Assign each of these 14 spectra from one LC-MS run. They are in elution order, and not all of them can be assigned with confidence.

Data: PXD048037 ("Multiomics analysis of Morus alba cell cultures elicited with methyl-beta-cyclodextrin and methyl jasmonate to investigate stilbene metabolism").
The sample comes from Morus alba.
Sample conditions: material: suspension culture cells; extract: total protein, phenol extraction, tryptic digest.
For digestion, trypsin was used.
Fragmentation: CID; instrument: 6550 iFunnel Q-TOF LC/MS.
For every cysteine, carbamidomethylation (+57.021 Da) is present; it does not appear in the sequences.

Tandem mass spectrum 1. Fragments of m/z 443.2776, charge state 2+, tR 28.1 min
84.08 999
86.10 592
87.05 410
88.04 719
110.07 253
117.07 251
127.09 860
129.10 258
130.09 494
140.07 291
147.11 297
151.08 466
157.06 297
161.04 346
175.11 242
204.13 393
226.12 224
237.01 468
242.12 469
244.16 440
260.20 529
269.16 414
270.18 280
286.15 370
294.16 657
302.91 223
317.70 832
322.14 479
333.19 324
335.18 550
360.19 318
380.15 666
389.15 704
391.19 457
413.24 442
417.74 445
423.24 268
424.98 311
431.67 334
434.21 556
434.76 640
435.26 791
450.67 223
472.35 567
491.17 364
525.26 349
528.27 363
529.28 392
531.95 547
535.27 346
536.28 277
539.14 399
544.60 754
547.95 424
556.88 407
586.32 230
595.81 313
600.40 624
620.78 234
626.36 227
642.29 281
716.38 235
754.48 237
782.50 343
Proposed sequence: NK[+43.0058]QVILK (40%)
Labelled peaks:
- y1, 147.11
- y2, 260.20
- y4, 472.35
- y5, 600.40
- b2, 286.15
- b5, 626.36
- y1-H2O, 129.10
- y1-NH3, 130.09
- y6-NH3, 754.48
- immonium K-NH3, 84.08
- immonium L/I, 86.10

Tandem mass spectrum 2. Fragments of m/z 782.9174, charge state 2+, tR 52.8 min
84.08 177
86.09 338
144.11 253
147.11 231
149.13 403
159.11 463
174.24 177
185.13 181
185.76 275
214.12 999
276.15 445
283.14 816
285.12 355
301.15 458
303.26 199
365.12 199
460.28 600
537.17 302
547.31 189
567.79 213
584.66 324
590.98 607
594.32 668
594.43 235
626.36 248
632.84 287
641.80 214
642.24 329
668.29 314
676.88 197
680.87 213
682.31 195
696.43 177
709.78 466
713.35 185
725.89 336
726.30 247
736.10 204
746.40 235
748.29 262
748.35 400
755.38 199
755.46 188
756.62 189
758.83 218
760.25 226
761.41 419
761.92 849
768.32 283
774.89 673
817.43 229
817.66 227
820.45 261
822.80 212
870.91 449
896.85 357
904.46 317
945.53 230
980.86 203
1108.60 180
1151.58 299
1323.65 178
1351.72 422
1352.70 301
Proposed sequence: none found

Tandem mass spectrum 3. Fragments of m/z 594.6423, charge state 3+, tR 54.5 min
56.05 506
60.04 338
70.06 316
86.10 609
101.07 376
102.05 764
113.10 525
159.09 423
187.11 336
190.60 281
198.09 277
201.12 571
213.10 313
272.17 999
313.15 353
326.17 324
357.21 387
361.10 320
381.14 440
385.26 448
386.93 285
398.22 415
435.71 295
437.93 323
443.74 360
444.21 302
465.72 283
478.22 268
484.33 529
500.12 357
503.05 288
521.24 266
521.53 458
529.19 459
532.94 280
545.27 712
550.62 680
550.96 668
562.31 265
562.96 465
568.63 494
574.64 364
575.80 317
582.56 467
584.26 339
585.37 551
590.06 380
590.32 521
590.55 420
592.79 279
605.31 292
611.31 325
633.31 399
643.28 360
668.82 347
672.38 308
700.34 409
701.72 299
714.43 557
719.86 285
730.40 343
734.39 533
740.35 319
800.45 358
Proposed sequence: [+43.0058]-APNNVSVEQSQTVIPR (35%)
Labelled peaks:
- y2, 272.17
- y3, 385.26
- y4, 484.33
- y5, 585.37
- y7, 800.45
- immonium S, 60.04
- immonium P, 70.06
- immonium L/I, 86.10
- immonium Q, 101.07

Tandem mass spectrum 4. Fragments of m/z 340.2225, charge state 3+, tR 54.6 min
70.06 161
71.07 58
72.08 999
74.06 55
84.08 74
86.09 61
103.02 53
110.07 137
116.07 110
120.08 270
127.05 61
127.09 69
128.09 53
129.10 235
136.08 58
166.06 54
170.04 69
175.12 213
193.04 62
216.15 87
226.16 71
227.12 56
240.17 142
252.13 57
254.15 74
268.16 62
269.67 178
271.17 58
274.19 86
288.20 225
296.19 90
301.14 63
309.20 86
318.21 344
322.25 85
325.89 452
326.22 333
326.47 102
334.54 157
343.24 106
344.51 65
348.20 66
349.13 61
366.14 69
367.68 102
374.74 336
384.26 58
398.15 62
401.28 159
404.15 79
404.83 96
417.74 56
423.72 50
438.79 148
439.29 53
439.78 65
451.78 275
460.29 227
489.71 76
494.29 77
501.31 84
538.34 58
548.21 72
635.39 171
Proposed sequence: VK[+43.0058]LPHLIR (85%); or [+43.0058]-VKLPHLIR (5%)
The fragments leave the site open.
Labelled peaks for the first candidate:
- y1, 175.12
- y2, 288.20
- y3, 401.28
- y4, 538.34
- y4^2, 269.67
- y5, 635.39
- y5^2, 318.21
- y6^2, 374.74
- y7^2, 460.29
- b2, 271.17
- b3, 384.26
- y7-NH3^2, 451.78
- b2-NH3, 254.15
- b2-H2O^2, 127.09
- parent-NH3^3, 334.54
- immonium P, 70.06
- immonium V, 72.08
- immonium L/I, 86.09
- immonium H, 110.07

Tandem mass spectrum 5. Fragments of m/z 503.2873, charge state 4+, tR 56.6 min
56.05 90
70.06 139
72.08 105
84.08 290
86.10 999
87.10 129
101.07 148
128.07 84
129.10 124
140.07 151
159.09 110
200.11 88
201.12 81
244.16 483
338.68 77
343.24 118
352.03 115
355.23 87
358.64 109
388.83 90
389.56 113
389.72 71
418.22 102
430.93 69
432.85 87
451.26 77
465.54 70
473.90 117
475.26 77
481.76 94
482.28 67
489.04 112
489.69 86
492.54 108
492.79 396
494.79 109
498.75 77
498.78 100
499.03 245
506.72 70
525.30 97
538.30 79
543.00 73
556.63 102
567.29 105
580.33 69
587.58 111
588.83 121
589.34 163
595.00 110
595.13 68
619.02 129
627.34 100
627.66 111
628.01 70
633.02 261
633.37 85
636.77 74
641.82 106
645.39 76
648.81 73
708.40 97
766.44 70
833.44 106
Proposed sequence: LNNHAK[+43.0058]LGAVLQHEVVPK (70%); or [+43.0058]-LNNHAKLGAVLQHEVVPK (10%)
The fragments leave the site open.
Labelled peaks for the first candidate:
- y2, 244.16
- y3, 343.24
- y6, 708.40
- y11^2, 588.83
- y12^2, 645.39
- y14^2, 766.44
- y16^3, 595.00
- y17^3, 633.02
- b9^2, 481.76
- b15^3, 556.63
- y1-H2O, 129.10
- y11-NH3^2, 580.33
- parent-H2O^4, 498.78
- parent-NH3^4, 499.03
- immonium P, 70.06
- immonium V, 72.08
- immonium K-NH3, 84.08
- immonium L/I, 86.10
- immonium Q, 101.07
- y11^2 M+1, 589.34

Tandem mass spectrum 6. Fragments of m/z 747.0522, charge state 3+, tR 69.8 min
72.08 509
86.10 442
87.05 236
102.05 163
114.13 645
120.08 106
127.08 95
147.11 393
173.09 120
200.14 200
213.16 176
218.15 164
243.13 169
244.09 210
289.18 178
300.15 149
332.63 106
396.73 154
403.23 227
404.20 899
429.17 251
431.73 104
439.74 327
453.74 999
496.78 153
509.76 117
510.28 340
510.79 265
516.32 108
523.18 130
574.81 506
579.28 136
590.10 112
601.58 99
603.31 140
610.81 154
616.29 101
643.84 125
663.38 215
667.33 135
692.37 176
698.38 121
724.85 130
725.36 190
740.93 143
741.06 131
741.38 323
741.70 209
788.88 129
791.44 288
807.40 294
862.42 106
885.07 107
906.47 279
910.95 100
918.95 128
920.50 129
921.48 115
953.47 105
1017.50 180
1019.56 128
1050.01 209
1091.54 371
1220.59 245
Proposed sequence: unidentified

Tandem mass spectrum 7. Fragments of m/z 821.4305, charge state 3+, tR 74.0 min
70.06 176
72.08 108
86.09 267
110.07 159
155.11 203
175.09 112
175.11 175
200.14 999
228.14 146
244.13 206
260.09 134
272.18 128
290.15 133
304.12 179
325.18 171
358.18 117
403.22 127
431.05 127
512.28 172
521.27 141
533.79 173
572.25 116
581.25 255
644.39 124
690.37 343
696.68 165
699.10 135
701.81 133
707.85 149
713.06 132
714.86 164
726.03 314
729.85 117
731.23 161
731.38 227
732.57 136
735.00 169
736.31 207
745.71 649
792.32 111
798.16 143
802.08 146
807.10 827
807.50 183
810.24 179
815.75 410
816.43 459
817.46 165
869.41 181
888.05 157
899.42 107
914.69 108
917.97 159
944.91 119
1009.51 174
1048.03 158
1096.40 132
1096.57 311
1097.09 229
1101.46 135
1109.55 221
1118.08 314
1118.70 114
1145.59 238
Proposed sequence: no reliable match

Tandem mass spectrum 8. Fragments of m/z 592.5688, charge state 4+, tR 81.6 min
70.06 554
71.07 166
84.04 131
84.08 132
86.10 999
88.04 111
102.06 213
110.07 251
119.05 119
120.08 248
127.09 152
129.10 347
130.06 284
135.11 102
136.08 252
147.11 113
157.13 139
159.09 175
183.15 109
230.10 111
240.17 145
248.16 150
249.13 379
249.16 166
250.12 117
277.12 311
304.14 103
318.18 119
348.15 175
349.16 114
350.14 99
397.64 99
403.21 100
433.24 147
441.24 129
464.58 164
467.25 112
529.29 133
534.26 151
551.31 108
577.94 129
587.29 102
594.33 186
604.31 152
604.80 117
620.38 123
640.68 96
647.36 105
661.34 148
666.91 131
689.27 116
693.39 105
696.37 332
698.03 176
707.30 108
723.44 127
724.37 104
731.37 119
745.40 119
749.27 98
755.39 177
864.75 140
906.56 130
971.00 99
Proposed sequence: YLKPNLEPDHIAPWVK[+43.0058]EFK (35%)
Labelled peaks:
- y1, 147.11
- y4, 594.33
- y5, 693.39
- y10^3, 433.24
- y12^2, 755.39
- b10^2, 604.31
- b10^3, 403.21
- b12^2, 696.37
- b12^3, 464.58
- y1-H2O, 129.10
- a2, 249.16
- internal PDHIA, 534.26
- immonium P, 70.06
- immonium E-H2O, 84.04
- immonium L/I, 86.10
- immonium D, 88.04
- immonium E, 102.06
- immonium H, 110.07
- immonium F, 120.08
- immonium Y, 136.08
- immonium W, 159.09

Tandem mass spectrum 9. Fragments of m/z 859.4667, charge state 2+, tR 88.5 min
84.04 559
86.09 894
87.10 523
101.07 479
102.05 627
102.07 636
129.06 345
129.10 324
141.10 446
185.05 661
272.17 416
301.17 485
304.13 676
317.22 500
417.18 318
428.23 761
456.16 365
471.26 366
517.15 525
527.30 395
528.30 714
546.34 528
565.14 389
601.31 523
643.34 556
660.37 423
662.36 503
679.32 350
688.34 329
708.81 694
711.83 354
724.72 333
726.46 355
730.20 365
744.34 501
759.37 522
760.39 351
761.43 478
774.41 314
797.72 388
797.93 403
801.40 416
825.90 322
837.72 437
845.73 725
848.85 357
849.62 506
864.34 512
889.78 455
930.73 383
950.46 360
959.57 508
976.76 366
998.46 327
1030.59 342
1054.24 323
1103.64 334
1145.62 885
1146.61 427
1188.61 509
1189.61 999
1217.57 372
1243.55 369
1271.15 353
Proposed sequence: GITMAVDAVVTNLK[+43.0058]SR (40%)
Labelled peaks:
- y4, 546.34
- y5, 660.37
- y6, 761.43
- y8, 959.57
- y9, 1030.59
- y10, 1145.62
- y14^2, 774.41
- b7, 688.34
- b8, 759.37
- y5-NH3, 643.34
- immonium L/I, 86.09

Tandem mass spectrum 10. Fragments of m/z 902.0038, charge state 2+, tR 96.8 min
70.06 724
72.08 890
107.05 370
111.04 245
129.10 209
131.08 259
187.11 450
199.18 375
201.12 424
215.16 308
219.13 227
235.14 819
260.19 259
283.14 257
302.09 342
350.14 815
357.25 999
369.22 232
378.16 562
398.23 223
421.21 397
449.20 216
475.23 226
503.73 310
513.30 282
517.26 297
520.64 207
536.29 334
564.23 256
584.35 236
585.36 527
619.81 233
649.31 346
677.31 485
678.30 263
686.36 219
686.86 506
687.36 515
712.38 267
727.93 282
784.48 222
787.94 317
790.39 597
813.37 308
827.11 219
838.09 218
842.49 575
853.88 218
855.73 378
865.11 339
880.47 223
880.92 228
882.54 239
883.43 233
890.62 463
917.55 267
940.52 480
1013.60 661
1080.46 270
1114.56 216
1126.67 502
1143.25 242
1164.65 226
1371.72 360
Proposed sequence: GEYVDLIK[+43.0058]SGIIDPLK (90%)
Labelled peaks:
- y2, 260.19
- y3, 357.25
- y5, 585.36
- y8, 842.49
- y9, 1013.60
- y10, 1126.67
- b3, 350.14
- b4, 449.20
- b5, 564.23
- b6, 677.31
- b7, 790.39
- a4, 421.21
- a6, 649.31
- internal YVD, 378.16
- internal DLIK[+43.0058], 513.30
- immonium P, 70.06
- immonium V, 72.08

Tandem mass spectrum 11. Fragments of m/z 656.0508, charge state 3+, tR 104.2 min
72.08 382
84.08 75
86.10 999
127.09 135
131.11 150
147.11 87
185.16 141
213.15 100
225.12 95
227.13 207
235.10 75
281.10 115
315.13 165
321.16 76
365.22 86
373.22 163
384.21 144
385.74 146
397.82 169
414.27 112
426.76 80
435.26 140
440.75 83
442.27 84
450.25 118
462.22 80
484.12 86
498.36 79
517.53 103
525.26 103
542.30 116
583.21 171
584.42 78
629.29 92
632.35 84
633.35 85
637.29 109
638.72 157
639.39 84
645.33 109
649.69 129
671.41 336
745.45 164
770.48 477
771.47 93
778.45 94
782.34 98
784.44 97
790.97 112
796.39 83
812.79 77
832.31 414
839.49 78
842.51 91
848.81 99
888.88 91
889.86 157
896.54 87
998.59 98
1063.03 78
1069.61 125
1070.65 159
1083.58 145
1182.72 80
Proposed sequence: [+43.0058]-LQTGVNKLADLVGVTLGPK (80%); or LQTGVNK[+43.0058]LADLVGVTLGPK (5%)
The fragments leave the site open.
Labelled peaks for the first candidate:
- y4, 414.27
- y7, 671.41
- y8, 770.48
- y8^2, 385.74
- y10, 998.59
- y11, 1069.61
- y12, 1182.72
- y16^2, 790.97
- b5, 542.30
- b7, 784.44
- b10, 1083.58
- b7-NH3^2, 384.21
- b8-NH3^2, 440.75
- immonium V, 72.08
- immonium K-NH3, 84.08
- immonium L/I, 86.10

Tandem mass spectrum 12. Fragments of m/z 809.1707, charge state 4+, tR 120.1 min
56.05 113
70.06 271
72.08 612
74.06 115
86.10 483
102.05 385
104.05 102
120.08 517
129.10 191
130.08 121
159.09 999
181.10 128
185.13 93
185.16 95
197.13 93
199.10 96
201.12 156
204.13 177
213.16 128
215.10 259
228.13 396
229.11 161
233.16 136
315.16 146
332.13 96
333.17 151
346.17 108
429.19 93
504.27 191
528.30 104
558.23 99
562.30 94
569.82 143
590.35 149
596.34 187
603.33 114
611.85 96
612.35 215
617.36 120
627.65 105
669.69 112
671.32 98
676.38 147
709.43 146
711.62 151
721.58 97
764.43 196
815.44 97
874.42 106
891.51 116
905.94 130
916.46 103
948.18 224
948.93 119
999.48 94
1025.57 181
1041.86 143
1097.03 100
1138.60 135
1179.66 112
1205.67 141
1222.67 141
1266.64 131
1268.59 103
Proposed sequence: VDVDELKPVAAEWEVEAMPTFLFLK[+43.0058]EGK (40%)
Labelled peaks:
- y2, 204.13
- y3, 333.17
- y4, 504.27
- y5, 617.36
- y6, 764.43
- y10, 1222.67
- y10^2, 611.85
- b2, 215.10
- b4, 429.19
- b5, 558.23
- b6, 671.32
- b12, 1266.64
- y1-H2O, 129.10
- y1-NH3, 130.08
- y3-H2O, 315.16
- y10-NH3, 1205.67
- y10-NH3^2, 603.33
- b20-NH3^2, 1097.03
- internal PT-H2O, 181.10
- internal PV, 197.13
- internal PT, 199.10
- internal PTF, 346.17
- immonium P, 70.06
- immonium V, 72.08
- immonium L/I, 86.10
- immonium E, 102.05
- immonium M, 104.05
- immonium F, 120.08
- immonium W, 159.09

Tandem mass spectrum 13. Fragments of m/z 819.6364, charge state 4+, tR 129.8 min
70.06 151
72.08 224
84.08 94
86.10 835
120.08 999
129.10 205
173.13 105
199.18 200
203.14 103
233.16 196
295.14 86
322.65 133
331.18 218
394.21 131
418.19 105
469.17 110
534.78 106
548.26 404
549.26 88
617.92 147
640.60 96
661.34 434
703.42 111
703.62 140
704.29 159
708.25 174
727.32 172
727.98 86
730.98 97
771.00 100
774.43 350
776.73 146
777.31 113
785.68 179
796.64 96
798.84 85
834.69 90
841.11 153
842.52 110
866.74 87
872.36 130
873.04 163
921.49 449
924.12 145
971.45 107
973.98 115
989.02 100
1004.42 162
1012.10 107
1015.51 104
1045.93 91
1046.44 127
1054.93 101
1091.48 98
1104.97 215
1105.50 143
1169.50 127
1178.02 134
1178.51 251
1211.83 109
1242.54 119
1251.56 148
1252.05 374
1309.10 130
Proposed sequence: LKDTWNVWSEYGNMSSATVFFILNQMR and a potassium ion in place of a proton (+37.956 Da), position not fixed by the fragments (40%)
Labelled peaks:
- y4, 548.26
- y5, 661.34
- y5^2, 331.18
- y6, 774.43
- y7, 921.49
- y8^2, 534.78
- b17^2, 1004.42
- b18^2, 1054.93
- b20^2, 1178.02
- b21^2, 1251.56
- b18-H2O^2, 1045.93
- b18-NH3^2, 1046.44
- b20-NH3^2, 1169.50
- b21-H2O^2, 1242.54
- internal VFF, 394.21
- immonium V, 72.08
- immonium K-NH3, 84.08
- immonium L/I, 86.10
- immonium F, 120.08
- b20^2 M+1, 1178.51

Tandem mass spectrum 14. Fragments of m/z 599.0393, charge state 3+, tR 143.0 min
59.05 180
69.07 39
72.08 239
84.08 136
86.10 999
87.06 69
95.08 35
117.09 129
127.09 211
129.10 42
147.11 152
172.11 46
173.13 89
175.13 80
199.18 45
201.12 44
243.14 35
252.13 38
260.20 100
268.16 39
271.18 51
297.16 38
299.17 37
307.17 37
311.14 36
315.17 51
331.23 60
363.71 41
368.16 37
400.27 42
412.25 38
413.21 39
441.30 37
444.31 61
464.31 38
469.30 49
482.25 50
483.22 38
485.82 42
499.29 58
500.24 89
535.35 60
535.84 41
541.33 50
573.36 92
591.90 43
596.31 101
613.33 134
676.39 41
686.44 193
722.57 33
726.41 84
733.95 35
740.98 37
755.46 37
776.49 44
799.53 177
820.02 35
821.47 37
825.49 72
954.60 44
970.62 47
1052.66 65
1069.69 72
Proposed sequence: ISNLNAIVK[+43.0058]ILELALK (90%)
Labelled peaks:
- y1, 147.11
- y2, 260.20
- y3, 331.23
- y4, 444.31
- y5, 573.36
- y6, 686.44
- y7, 799.53
- y7^2, 400.27
- y8, 970.62
- y8^2, 485.82
- y9, 1069.69
- y9^2, 535.35
- y10^2, 591.90
- y13^2, 740.98
- b2, 201.12
- b3, 315.17
- b6, 613.33
- b7, 726.41
- b8, 825.49
- b12^2, 676.39
- y1-H2O, 129.10
- y9-NH3, 1052.66
- b3-H2O, 297.16
- b6-NH3, 596.31
- a2, 173.13
- internal LNA, 299.17
- internal ILEL, 469.30
- immonium V, 72.08
- immonium K-NH3, 84.08
- immonium L/I, 86.10
- immonium N, 87.06